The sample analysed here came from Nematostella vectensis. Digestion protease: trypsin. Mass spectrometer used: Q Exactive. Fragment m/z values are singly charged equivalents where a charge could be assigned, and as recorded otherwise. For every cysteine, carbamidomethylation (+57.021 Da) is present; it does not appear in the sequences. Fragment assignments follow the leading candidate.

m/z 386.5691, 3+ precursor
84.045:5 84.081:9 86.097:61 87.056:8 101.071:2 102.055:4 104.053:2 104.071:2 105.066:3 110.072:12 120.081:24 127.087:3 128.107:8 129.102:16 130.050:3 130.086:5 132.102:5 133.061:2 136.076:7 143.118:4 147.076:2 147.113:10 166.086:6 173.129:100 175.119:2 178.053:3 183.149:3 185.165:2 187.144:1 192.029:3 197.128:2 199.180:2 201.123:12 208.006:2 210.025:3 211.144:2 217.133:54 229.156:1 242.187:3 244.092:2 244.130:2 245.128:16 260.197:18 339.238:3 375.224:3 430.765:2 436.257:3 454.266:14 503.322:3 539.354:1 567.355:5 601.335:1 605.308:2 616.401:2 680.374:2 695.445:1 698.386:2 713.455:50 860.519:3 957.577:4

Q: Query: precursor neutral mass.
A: Take the m/z, subtract 1.00728, multiply what remains by 3, and you get 1156.685 Da.

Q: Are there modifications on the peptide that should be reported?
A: No modification to report.

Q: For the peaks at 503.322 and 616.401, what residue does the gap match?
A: A gap of 113.079 fits leucine or isoleucine (L/I), residue mass 113.084.

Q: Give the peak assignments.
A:
K-NH3 immonium 84.08
L/I immonium 86.10
F immonium 120.08
y1-H2O 129.10
y1-NH3 130.09
y1 147.11
a2 173.13
int. IP-CO 183.15
b2 201.12
int. IP 211.14
int. PF-CO 217.13
y2-H2O 242.19
int. KD 244.13
int. PF 245.13
y2 260.20
int. PLK 339.24
y3 375.22
y7++ 430.77
int. PLKD 454.27
y4 503.32
y5 616.40
y6-H2O 695.45
int. PFPLKD 698.39
y6 713.46
y7 860.52
y8 957.58

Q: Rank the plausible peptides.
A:
* SIPFPLKDIK, 99%

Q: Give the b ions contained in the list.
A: b2.

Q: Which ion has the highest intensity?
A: That's a2 at m/z 173.129, in other words the first 2 residues (SI), charge 1+, minus CO.

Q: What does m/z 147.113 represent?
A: The annotation at m/z 147.113 is y1, which stands for the last residue (K), charge 1+.